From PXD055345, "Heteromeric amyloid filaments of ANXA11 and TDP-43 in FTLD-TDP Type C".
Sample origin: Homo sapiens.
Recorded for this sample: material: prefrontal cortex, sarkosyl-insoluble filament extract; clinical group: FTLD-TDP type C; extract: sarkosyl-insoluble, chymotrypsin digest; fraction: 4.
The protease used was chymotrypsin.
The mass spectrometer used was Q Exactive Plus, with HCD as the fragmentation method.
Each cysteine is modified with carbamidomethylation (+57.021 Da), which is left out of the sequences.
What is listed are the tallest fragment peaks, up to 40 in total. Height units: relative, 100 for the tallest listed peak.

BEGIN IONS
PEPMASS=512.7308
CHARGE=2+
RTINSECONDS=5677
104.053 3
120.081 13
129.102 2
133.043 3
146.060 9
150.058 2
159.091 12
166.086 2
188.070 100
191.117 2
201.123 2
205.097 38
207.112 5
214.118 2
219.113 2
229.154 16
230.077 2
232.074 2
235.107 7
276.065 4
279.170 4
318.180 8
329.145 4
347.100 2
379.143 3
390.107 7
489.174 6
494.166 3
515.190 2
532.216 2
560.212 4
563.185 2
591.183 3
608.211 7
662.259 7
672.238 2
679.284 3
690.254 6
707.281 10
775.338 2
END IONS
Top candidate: FACDNVLW (very high)
Modifications: only the fixed ones; Elemental formula: C47H65N11O13S; Explained intensity: 42%; Taxon: Homo sapiens; Order taken from the database: F1-A2
Matched peaks: 205.097 = y1 | 318.180 = y2 | 219.113 = b2 | 379.143 = b3 | 494.166 = b4 | 608.211 = b5 | 707.281 = b6 | 591.183 = b5-NH3 | 690.254 = b6-NH3 | 191.117 = a2 | 679.284 = a6 | 329.145 = int(DNV) | 347.100 = int(ACD) | 390.107 = int(CDN) | 489.174 = int(CDNV) | 120.081 = F immonium | 133.043 = C(cam) immonium | 159.091 = W immonium